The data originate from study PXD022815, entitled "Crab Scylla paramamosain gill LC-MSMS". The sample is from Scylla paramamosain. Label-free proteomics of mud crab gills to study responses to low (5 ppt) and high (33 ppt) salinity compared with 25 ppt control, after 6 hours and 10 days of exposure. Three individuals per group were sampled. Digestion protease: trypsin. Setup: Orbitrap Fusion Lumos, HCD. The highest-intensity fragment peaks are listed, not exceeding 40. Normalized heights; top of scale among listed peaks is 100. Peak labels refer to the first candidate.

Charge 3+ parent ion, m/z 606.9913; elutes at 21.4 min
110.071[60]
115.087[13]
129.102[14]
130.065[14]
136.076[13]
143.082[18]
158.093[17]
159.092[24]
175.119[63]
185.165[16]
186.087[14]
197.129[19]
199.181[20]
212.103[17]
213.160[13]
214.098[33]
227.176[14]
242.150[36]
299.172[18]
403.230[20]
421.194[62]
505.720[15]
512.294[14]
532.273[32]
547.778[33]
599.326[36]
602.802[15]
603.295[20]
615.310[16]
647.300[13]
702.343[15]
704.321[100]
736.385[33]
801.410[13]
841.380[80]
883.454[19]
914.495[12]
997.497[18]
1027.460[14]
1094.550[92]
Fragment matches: 110.07 H immonium, 115.09 a2, 143.08 b2, 158.09 y1-NH3, 175.12 y1, 185.17 internal VL-CO, 199.18 internal LL-CO, 212.10 internal PN, 213.16 internal VL, 227.18 internal LL, 242.15 b3, 512.29 y4, 547.78 y9++, 599.33 y5, 602.80 y10-H2O++, 603.30 y10-NH3++, 736.39 y6, 883.45 y7, 997.50 y8, 1094.55 y9
Leading candidate: AAVLLEQPNFHSHTVR, 0.99
Precursor error: -0.9 ppm | Explained intensity: 51% | Bonds covered: 9 of 15 | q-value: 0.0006 | Neutral mass: 1817.952 Da | Order not fixed by the main ion series: L4-Q7, H13-V15